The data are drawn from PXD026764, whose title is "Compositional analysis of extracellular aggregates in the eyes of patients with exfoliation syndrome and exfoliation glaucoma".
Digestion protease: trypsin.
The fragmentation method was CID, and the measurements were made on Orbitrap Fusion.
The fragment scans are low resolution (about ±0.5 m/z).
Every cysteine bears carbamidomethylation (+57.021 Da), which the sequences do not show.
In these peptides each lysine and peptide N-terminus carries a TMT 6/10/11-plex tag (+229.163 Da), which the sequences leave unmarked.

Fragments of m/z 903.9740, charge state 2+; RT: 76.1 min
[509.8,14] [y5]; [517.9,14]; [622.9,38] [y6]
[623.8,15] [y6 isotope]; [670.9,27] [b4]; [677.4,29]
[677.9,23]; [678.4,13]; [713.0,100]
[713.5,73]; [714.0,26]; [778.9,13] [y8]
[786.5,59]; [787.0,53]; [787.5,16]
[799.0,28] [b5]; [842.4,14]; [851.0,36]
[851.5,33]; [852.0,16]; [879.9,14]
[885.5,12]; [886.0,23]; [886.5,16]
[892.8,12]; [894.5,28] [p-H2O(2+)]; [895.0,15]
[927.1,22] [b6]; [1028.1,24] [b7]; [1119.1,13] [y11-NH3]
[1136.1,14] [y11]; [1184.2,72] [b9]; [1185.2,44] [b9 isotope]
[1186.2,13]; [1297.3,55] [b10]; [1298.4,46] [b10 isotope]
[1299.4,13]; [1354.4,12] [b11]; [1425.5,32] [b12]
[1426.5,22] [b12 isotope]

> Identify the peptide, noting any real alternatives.
AQELQQTGVLGAFES
How sure: high, 99%

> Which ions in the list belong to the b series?
b4, b5, b6, b7, b9, b10, b11 and b12.

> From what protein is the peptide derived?
Laminin subunit beta-2 (LAMB2, P55268), residues 1215 to 1229.

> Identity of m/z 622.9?
m/z 622.9, ion y6, the last 6 residues (LGAFES), charge 1+.

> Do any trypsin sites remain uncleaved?
There are none.